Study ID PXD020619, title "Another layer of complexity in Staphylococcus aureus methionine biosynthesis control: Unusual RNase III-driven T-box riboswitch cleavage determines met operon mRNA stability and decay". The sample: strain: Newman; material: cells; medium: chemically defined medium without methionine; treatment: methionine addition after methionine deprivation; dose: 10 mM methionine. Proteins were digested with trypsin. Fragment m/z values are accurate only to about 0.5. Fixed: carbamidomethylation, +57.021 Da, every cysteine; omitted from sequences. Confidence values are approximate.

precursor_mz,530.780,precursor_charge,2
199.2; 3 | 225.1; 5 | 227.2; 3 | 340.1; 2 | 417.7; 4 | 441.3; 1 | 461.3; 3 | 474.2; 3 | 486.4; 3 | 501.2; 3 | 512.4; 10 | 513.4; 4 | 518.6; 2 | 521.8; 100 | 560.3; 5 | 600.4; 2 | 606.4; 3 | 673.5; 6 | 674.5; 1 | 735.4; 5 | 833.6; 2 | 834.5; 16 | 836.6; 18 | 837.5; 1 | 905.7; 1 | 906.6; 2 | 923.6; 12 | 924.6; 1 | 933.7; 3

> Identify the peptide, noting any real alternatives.
HSYLVNTAR (99%)

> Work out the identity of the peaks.
461.3 = y4, 560.3 = y5, 673.5 = y6, 836.6 = y7, 923.6 = y8, 225.1 = b2, 501.2 = b4, 600.4 = b5, 521.8 = parent-18^2, 674.5 = y6+i, 837.5 = y7+i, 924.6 = y8+i

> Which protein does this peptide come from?
Formate dehydrogenase (NWMN_0121, A0A0H3KDH5), residues 236 to 244.

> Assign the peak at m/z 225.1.
For m/z 225.1, the assignment is b2: the first 2 residues (HS), charge 1+.